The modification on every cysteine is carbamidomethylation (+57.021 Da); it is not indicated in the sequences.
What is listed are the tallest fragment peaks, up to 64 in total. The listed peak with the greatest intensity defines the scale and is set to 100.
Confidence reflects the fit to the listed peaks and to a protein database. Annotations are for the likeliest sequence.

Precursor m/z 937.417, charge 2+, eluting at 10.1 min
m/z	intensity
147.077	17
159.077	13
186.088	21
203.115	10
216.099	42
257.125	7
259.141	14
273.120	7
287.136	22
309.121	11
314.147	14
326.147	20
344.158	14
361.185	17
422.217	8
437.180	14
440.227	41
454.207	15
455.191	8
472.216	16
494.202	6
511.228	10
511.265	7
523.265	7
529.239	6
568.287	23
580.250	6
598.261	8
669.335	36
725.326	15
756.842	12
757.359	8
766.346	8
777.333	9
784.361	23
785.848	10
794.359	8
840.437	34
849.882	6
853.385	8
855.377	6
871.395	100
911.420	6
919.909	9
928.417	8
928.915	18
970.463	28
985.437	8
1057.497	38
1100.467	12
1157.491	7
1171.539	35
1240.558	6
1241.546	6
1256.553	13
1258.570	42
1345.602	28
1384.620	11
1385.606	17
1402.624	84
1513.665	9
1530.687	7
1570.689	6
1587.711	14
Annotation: 147.077 [y1], 440.227 [y4], 511.265 [y5], 568.287 [y6], 669.335 [y7], 784.361 [y8], 871.395 [y9], 970.463 [y10], 1057.497 [y11], 1171.539 [y12], 1258.570 [y13], 1345.602 [y14], 1402.624 [y15], 1530.687 [y16], 1587.711 [y17], 794.359 [y17 2+], 159.077 [b2], 216.099 [b3], 287.136 [b4], 344.158 [b5], 472.216 [b6], 529.239 [b7], 422.217 [y4-H2O], 766.346 [y8-H2O], 853.385 [y9-H2O], 1240.558 [y13-H2O], 1241.546 [y13-NH3], 1384.620 [y15-H2O], 1385.606 [y15-NH3], 1513.665 [y16-NH3], 756.842 [y16-H2O 2+], 1570.689 [y17-NH3], 785.848 [y17-NH3 2+], 326.147 [b5-H2O], 454.207 [b6-H2O], 455.191 [b6-NH3], 511.228 [b7-H2O], 598.261 [b8-H2O], 985.437 [b12-H2O], 777.333 [b18-H2O 2+], 855.377 [b20-H2O 2+], 259.141 [a4], 928.417 [precursor-H2O 2+], 928.915 [precursor-NH3 2+], 186.088 [GQ internal], 257.125 [AGQ internal], 273.120 [QGS internal], 314.147 [GAGQ internal]
Call: SAGAGQGSSNSVSDTGAHGVQ (very strong, 99%)
Mods: none
Matched intensity: 83%
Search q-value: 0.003
Species: Homo sapiens
Neutral mass: 1872.819 Da
Residues whose order the peaks leave open: S1-A2, H18-V20

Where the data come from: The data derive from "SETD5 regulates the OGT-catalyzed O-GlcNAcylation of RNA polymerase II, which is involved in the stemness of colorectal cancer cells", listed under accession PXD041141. The sample derives from Homo sapiens. Sample details: strain: HEK293T; material: cells, anti-FLAG immunoprecipitate (SETD5 gel band); genotype: Flag-SETD5 and OGT overexpression; treatment: Thiamet-G (OGA inhibitor); extract: anti-FLAG immunoprecipitation, in-gel tryptic digest. The peptides result from digestion with trypsin. Which instrument and fragmentation? Orbitrap Fusion Lumos and HCD.